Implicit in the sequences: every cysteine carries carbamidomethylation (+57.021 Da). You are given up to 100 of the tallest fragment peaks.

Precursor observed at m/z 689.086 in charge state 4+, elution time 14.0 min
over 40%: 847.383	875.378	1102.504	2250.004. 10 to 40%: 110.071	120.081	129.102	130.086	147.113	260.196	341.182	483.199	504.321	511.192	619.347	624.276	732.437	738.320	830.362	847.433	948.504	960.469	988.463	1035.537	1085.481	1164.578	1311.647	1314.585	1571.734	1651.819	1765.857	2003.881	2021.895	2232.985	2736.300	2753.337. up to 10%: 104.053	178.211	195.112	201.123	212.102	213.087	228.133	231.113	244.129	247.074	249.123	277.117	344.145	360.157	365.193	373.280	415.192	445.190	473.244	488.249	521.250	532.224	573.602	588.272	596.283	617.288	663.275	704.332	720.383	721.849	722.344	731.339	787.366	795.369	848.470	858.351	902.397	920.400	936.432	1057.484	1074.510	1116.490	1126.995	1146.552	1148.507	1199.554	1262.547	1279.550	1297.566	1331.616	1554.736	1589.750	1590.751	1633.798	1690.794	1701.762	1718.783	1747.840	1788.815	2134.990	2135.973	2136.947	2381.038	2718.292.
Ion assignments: 147.113 (y1+ +K), 260.196 (y2+ +I), 373.280 (y3+ +L), 504.321 (y4+ +M), 619.347 (y5+ +D), 732.437 (y6+ +L), 948.504 (y8+ +TD), 1035.537 (y9+ +S), 1164.578 (y10+ +E), 1311.647 (y11+ +F), 1651.819 (y14+ +PDK), 1765.857 (y15+ +N), 511.192 (b4+), 624.276 (b5+ +L), 738.320 (b6+ +N), 875.378 (b7+ +H), 988.463 (b8+ +L), 1102.504 (b9+ +N), 1199.554 (b10+ +P), 1314.585 (b11+ +D), 721.849 (b12++ +K), 1589.750 (b13+ +F), 795.369 (b13++), 1718.783 (b14+ +E), 573.602 (b14+++), 2021.895 (b17+ +STD), 2134.990 (b18+ +L), 2250.004 (b19+ +D), 2381.038 (b20+ +M), 129.102 (y1-H2O+), 130.086 (y1-NH3+), 1633.798 (y14-H2O+), 1747.840 (y15-H2O+), 858.351 (b7-NH3+), 1085.481 (b9-NH3+), 1297.566 (b11-NH3+), 1571.734 (b13-H2O+), 1701.762 (b14-NH3+), 2003.881 (b17-H2O+), 2232.985 (b19-NH3+), 231.113 (a2+), 483.199 (a4+), 596.283 (a5+), 847.383 (a7+), 960.469 (a8+), 1074.510 (a9+), 1690.794 (a14+), 212.102 (internal NP), 213.087 (internal PD), 228.133 (internal LN), 244.129 (internal DK), 247.074 (internal DM), 249.123 (internal FE-CO), 277.117 (internal FE), 341.182 (internal PDK), 344.145 (internal DLD), 360.157 (internal LDM), 365.193 (internal HLN), 445.190 (internal TDLD), 473.244 (internal LDML), 488.249 (internal PDKF), 617.288 (internal PDKFE), 104.053 (immonium M), 110.071 (immonium H), 120.081 (immonium F), 1590.751 (b13+ iso1)
Sequences that fit:
* [Gln->pyro-Glu]-QFDHLNHLNPDKFESTDLDMLIK, probability 0.99
Mods: cyclisation to pyroglutamate on the N-terminus; Elemental formula: C123H185N31O39S; Share of listed intensity explained: 84%; Cleavages seen: 18 of 22; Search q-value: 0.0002

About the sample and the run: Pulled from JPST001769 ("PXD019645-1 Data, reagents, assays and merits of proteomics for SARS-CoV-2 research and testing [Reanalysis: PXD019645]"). The peptides come from proteins digested with trypsin. Recorded on Orbitrap Fusion Lumos.